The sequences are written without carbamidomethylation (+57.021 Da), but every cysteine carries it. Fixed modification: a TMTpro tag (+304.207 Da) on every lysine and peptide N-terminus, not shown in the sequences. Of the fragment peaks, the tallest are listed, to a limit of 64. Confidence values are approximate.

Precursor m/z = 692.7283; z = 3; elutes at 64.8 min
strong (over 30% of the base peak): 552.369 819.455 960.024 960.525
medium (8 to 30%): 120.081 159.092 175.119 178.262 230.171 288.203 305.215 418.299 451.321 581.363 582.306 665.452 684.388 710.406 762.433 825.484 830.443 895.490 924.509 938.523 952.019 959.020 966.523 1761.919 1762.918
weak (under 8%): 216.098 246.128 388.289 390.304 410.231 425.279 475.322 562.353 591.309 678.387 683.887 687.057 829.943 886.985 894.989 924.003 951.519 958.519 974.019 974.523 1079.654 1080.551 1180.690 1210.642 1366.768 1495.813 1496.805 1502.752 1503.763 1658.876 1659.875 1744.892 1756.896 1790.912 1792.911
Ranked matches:
* LYEWTTEKELR, probability 99%
Modifications: only the fixed ones; Chemical formula: C83[13C]14H152N18[15N]4O27; Monoisotopic mass: 2075.1548 Da; Mass error: +4.0 ppm; Protein's organism: Mus musculus; Observed mass: 2075.163 Da; Residues whose order the peaks leave open: T5-E7, K8-E9
Annotated peaks: 159.092 W immonium, 175.119 y1, 288.203 y2, 305.215 cleaved tag, 390.304 a1, 418.299 b1, 425.279 y4++, 581.363 b2, 683.887 y8++, 687.057 p-NH3+++, 710.406 b3, 829.943 y10++, 830.443 y10++ M+1, 894.989 b9++, 895.490 b9++ M+1, 1180.690 y7, 1366.768 y8, 1495.813 y9, 1496.805 y9 M+1, 1658.876 y10, 1659.875 y10 M+1

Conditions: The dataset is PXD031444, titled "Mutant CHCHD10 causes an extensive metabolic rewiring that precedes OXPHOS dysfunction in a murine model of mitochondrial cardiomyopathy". Sample source (organism): Mus musculus. Experimental condition: material: heart. Peptides were generated by digestion with trypsin. The measurements used Orbitrap Fusion Lumos as the mass spectrometer and HCD for fragmentation.